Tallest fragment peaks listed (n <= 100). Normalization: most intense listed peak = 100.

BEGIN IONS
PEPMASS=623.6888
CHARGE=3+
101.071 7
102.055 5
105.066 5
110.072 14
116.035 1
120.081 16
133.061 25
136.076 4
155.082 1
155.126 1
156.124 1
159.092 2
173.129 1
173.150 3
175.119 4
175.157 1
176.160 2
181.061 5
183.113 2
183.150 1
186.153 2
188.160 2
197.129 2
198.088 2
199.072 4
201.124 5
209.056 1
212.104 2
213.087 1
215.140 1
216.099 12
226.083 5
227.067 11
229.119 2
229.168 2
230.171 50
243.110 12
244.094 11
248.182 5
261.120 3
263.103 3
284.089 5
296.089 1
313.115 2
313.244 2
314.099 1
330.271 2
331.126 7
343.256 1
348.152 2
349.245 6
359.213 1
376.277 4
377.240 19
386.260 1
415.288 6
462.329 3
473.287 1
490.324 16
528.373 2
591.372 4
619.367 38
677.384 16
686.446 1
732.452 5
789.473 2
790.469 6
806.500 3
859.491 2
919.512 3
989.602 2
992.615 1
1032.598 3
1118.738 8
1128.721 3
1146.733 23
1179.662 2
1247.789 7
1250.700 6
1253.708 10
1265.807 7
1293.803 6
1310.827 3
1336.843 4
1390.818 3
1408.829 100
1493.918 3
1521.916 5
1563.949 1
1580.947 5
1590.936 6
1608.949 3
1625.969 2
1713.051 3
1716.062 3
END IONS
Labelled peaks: 133.061: y1 +N, 261.120: y2 +Q, 348.152: y3 +S, 1250.700: y9, 377.240: b1 +[TMT6plex]-F, 490.324: b2 +L, 619.367: b3 +E, 732.452: b4 +I, 789.473: b5 +G, 1146.733: b6 +K[TMT6plex], 1293.803: b7 +F, 1408.829: b8 +D, 1521.916: b9 +L, 1608.949: b10 +S, 116.035: y1-NH3, 243.110: y2-H2O, 244.094: y2-NH3, 331.126: y3-NH3, 1128.721: b6-H2O, 1390.818: b8-H2O, 1590.936: b10-H2O, 349.245: a1, 462.329: a2, 591.372: a3, 1118.738: a6, 1265.807: a7, 1493.918: a9, 1580.947: a10, 173.129: internal LS-CO, 183.113: internal LS-H2O, 198.088: internal SQ-H2O, 201.124: internal LS, 216.099: internal SQ, 229.119: internal DL, 263.103: internal FD, 415.288: internal GK[TMT6plex], 528.373: internal IGK[TMT6plex], 677.384: internal GK[TMT6plex]FD, 101.071: imm(Q), 102.055: imm(E), 120.081: imm(F), 230.171: intact tag
Candidates: {"[TMT6plex]-FLEIGK[TMT6plex]FDLSQN": "firm, 99%"}
Theoretical neutral mass: 1868.0449 Da
Mass error: -0.2 ppm
Backbone bonds with an ion: 11 of 11
Protein match: Fatty acid synthase (FASN, P49327)
Position in protein: 1766-1777
Precursor neutral mass: 1868.045 Da
Cleavage: one end was not made by the enzyme
Stretches of unproven order: none

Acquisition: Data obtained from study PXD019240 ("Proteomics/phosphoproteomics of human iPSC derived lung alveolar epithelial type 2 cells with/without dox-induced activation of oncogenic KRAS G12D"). Derived from Homo sapiens. The sample: strain: iPSC line with NKX2-1 GFP and SFTPC tdTomato reporters; material: iPSC-derived alveolar epithelial type 2 cells; genotype: doxycycline-inducible KRAS G12D in AAVS1; extract: whole proteome; tmt mix: doxycycline vs vehicle. Protease: trypsin. Instrument for these spectra: Q Exactive HF-X. Fragments with a clear isotope pattern were recalculated as singly charged ions.